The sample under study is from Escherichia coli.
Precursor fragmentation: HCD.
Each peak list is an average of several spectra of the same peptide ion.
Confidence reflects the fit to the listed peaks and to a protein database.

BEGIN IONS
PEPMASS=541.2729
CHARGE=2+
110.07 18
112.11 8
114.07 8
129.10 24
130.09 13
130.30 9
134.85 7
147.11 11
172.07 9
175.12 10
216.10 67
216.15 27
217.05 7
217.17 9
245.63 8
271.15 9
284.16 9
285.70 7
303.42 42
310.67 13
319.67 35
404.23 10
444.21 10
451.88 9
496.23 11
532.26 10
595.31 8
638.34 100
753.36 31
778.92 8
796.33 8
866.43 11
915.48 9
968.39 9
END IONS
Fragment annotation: 175.12 y1, 404.23 y4, 271.15 y5^2, 638.34 y6, 319.67 y6^2, 753.36 y7, 216.10 b2, 444.21 b4, 310.67 y6-H2O^2, 532.26 precursor-H2O^2, 110.07 imm(H)
Plausible peptides: {"TNIDPHGTAR": 0.99}
Formula: C44H72N16O16
Calculated monoisotopic mass: 1080.5312 Da
Order not shown by the fragments: T1-N2, G7-A9